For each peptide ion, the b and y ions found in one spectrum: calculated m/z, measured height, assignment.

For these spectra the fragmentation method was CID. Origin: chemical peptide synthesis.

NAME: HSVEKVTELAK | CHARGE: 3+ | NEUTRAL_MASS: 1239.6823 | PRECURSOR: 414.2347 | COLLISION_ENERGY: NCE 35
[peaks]
147.113 | 9 <y1+>
218.150 | 5 <y2+>
225.098 | 14 <b2+>
281.166 | 3 <y5++>
291.156 | 3 <b5++>
324.167 | 8 <b3+>
330.700 | 41 <y6++>
331.234 | 52 <y3+>
340.690 | 31 <b6++>
391.214 | 3 <b7++>
394.747 | 16 <y7++>
453.209 | 28 <b4+>
455.735 | 7 <b8++>
459.269 | 2 <y8++>
460.277 | 20 <y4+>
508.803 | 12 <y9++>
512.277 | 6 <b9++>
547.796 | 28 <b10++>
552.319 | 34 <y10++>
561.324 | 100 <y5+>
581.304 | 34 <b5+>
660.393 | 33 <y6+>
680.373 | 2 <b6+>
788.488 | 2 <y7+>
917.530 | 1 <y8+>

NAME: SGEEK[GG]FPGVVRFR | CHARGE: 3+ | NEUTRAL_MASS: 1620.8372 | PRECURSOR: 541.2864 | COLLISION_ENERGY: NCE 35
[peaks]
274.103 | 9 <b3+>
289.182 | 2 <y4++>
322.187 | 1 <y2+>
367.227 | 5 <y6++>
403.146 | 8 <b4+>
415.753 | 56 <y7++>
473.717 | 1 <b8++>
489.288 | 100 <y8++>
577.357 | 1 <y4+>
610.357 | 81 <y9++>
645.284 | 18 <b5+>
650.836 | 1 <b11++>
674.878 | 78 <y10++>
724.370 | 1 <b12++>
733.447 | 1 <y6+>
739.399 | 26 <y11++>
767.910 | 6 <y12++>
792.352 | 9 <b6+>

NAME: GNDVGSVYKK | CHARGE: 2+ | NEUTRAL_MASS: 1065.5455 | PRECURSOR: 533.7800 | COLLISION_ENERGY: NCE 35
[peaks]
172.072 | 5 <b2+>
275.208 | 5 <y2+>
287.099 | 37 <b3+>
341.200 | 14 <y6++>
386.167 | 9 <b4+>
390.734 | 21 <y7++>
438.271 | 13 <y3+>
443.188 | 5 <b5+>
448.248 | 29 <y8++>
460.727 | 5 <b9++>
505.269 | 26 <y9++>
624.372 | 12 <y5+>
629.289 | 4 <b7+>
681.393 | 100 <y6+>
780.461 | 38 <y7+>
792.352 | 5 <b8+>
895.488 | 13 <y8+>
920.447 | 9 <b9+>

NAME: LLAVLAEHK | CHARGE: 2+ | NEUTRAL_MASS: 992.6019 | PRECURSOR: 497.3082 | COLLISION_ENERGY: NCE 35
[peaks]
227.175 | 31 <b2+>
284.172 | 10 <y2+>
298.213 | 26 <b3+>
299.171 | 6 <y5++>
348.706 | 2 <y6++>
384.224 | 43 <y7++>
397.281 | 14 <b4+>
413.214 | 7 <y3+>
424.255 | 4 <b8++>
440.766 | 25 <y8++>
484.251 | 24 <y4+>
510.365 | 3 <b5+>
581.402 | 4 <b6+>
597.336 | 60 <y5+>
696.404 | 35 <y6+>
710.445 | 3 <b7+>
767.441 | 100 <y7+>
847.504 | 8 <b8+>
880.525 | 4 <y8+>

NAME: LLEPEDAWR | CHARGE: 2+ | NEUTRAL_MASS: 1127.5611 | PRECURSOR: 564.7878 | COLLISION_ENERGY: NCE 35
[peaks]
175.119 | 3 <y1+>
227.175 | 28 <b2+>
338.656 | 3 <y5++>
356.218 | 30 <b3+>
361.198 | 6 <y2+>
387.182 | 5 <y6++>
432.235 | 3 <y3+>
451.704 | 16 <y7++>
453.271 | 2 <b4+>
508.246 | 2 <y8++>
547.262 | 4 <y4+>
676.305 | 1 <y5+>
697.340 | 1 <b6+>
768.377 | 1 <b7+>
773.358 | 100 <y6+>
902.400 | 45 <y7+>
954.457 | 1 <b8+>

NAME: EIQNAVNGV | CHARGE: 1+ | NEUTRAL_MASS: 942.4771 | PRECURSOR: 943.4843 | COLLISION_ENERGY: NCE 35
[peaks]
371.193 | 6 <b3+>
459.256 | 3 <y5+>
485.235 | 6 <b4+>
556.273 | 69 <b5+>
573.299 | 14 <y6+>
655.341 | 100 <b6+>
701.358 | 24 <y7+>
769.384 | 41 <b7+>
826.405 | 39 <b8+>

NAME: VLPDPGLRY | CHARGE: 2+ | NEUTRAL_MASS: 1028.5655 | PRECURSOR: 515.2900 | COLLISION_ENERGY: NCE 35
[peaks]
182.081 | 1 <y1+>
213.160 | 8 <b2+>
409.214 | 100 <y7++>
425.239 | 3 <b4+>
605.341 | 6 <y5+>
817.420 | 20 <y7+>
848.499 | 3 <b8+>

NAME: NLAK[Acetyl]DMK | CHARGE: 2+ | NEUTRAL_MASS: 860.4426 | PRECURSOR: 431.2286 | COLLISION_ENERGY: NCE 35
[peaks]
147.113 | 2 <y1+>
228.134 | 29 <b2+>
278.153 | 12 <y2+>
299.171 | 8 <b3+>
317.665 | 1 <y5++>
374.207 | 6 <y6++>
393.180 | 4 <y3+>
469.277 | 2 <b4+>
563.286 | 17 <y4+>
584.304 | 11 <b5+>
634.323 | 100 <y5+>
715.344 | 3 <b6+>
747.407 | 2 <y6+>

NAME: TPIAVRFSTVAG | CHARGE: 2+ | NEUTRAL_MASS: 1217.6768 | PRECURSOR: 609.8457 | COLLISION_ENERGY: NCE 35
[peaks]
199.108 | 2 <b2+>
246.145 | 3 <y3+>
312.192 | 8 <b3+>
347.193 | 8 <y4+>
369.201 | 1 <y7++>
383.229 | 12 <b4+>
393.237 | 1 <b7++>
418.735 | 3 <y8++>
434.225 | 4 <y5+>
436.753 | 4 <b8++>
454.253 | 4 <y9++>
482.297 | 9 <b5+>
487.277 | 32 <b9++>
510.795 | 6 <y10++>
536.811 | 100 <b10++>
559.322 | 20 <y11++>
572.330 | 68 <b11++>
581.293 | 15 <y6+>
638.398 | 15 <b6+>
737.394 | 19 <y7+>
785.467 | 12 <b7+>
836.462 | 26 <y8+>
872.499 | 26 <b8+>
907.500 | 23 <y9+>
973.547 | 27 <b9+>
1020.584 | 10 <y10+>
1072.615 | 24 <b10+>

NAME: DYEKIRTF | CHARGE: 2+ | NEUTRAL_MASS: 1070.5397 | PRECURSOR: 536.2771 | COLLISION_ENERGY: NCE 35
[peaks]
166.086 | 2 <y1+>
267.134 | 7 <y2+>
279.098 | 21 <b2+>
332.711 | 7 <y5++>
397.232 | 11 <y6++>
403.214 | 7 <b6++>
408.140 | 10 <b3+>
423.235 | 37 <y3+>
453.738 | 16 <b7++>
478.764 | 100 <y7++>
649.319 | 9 <b5+>
664.414 | 46 <y5+>
793.457 | 33 <y6+>
805.420 | 7 <b6+>
906.468 | 2 <b7+>